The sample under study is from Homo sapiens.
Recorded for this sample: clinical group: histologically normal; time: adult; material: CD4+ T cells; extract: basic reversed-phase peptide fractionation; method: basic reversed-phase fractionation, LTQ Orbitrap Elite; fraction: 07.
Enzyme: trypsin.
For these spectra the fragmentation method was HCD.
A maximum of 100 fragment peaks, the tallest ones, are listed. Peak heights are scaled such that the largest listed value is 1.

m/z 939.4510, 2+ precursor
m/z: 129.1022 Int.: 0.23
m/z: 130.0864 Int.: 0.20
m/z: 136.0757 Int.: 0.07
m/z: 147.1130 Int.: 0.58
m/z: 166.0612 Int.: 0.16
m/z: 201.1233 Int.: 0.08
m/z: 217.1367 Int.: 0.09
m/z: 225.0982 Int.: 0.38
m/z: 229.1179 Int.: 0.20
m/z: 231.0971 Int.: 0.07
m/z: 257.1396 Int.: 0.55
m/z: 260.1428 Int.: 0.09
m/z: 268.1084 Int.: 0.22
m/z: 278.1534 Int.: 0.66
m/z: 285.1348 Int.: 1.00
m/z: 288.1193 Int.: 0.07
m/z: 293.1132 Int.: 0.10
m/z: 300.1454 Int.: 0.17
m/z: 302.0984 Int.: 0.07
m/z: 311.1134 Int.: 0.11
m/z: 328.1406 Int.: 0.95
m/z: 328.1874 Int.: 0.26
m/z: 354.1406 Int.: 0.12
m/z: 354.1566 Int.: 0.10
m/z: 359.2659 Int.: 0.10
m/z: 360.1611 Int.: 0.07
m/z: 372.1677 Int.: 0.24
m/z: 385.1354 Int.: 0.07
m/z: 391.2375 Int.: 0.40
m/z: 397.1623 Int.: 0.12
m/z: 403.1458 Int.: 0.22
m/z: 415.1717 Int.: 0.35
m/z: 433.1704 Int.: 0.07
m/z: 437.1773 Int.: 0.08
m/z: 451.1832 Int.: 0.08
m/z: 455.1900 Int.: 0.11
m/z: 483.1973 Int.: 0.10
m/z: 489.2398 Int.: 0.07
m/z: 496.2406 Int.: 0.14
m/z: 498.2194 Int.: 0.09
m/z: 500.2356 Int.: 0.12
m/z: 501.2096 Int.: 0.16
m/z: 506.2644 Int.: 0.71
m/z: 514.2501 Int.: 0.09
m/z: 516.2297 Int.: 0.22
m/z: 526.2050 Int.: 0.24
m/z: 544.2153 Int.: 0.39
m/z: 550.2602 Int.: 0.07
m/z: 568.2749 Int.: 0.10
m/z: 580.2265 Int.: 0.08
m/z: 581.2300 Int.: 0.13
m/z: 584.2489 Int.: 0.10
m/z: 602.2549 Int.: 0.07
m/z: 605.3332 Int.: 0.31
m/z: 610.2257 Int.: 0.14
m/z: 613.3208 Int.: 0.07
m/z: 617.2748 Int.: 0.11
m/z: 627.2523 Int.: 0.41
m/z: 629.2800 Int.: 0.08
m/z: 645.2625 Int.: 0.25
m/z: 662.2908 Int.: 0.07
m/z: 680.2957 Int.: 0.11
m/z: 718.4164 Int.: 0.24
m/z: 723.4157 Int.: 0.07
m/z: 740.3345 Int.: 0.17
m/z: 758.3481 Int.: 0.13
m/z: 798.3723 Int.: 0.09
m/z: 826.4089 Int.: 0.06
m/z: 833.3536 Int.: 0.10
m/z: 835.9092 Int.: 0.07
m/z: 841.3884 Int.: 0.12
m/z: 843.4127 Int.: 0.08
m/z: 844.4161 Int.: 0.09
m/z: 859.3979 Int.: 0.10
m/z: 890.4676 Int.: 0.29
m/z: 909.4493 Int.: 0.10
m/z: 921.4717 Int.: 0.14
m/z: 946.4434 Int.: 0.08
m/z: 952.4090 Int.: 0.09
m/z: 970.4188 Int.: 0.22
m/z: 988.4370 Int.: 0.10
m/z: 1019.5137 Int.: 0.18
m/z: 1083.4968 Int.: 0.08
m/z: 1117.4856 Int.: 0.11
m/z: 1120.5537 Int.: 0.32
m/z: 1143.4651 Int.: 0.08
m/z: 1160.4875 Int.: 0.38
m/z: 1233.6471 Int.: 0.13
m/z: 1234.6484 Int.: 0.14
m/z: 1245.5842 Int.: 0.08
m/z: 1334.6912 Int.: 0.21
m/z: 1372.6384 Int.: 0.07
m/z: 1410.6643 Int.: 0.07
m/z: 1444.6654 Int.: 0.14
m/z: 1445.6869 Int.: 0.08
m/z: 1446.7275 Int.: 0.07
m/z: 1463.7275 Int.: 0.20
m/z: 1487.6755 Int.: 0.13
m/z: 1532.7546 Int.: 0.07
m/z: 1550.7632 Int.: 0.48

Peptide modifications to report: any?
Yes, it carries carbamylation on the N-terminus.

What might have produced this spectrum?
(carb)-FHSETLTEGDLVDLMK
Match probability: 0.99
Close rivals: nothing close

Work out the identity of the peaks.
y1 +K (147.1130), y2 +M (278.1534), y3 +L (391.2375), y4 +D (506.2644), y5 +V (605.3332), y6 +L (718.4164), y8 +GD (890.4676), y9 +E (1019.5137), y10 +T (1120.5537), y11 +L (1233.6471), y12 +T (1334.6912), y13 +E (1463.7275), y14 +S (1550.7632), y15 2+ +H (844.4161), b2 +(carb)-FH (328.1406), b3 +S (415.1717), b4 +E (544.2153), b5 +T (645.2625), b6 +L (758.3481), b7 +T (859.3979), b8 +E (988.4370), b10 +GD (1160.4875), b12 +LV (1372.6384), b13 +D (1487.6755), y1-H2O (129.1022), y1-NH3 (130.0864), y2-H2O (260.1428), y4-NH3 (489.2398), y14-H2O (1532.7546), y15-NH3 2+ (835.9092), b3-H2O (397.1623), b4-H2O (526.2050), b5-H2O (627.2523), b6-H2O (740.3345), b7-H2O (841.3884), b8-H2O (970.4188), a2 (300.1454), DL-CO internal (201.1233), HS internal (225.0982), DL internal (229.1179), ET internal (231.0971), TEG internal (288.1193), EGD internal (302.0984), DLV internal (328.1874), HSE internal (354.1406), DLM internal (360.1611), TEGD internal (403.1458), HSET internal (455.1900), y11 isotope (1234.6484)

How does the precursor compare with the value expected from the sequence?
Error in ppm: -0.1 (calculated m/z 939.4511).

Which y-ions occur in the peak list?
y1, y2, y3, y4, y5, y6, y8, y9, y10, y11, y12, y13, y14 and y15.

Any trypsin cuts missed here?
There are none.

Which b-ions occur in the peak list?
b2, b3, b4, b5, b6, b7, b8, b10, b12 and b13.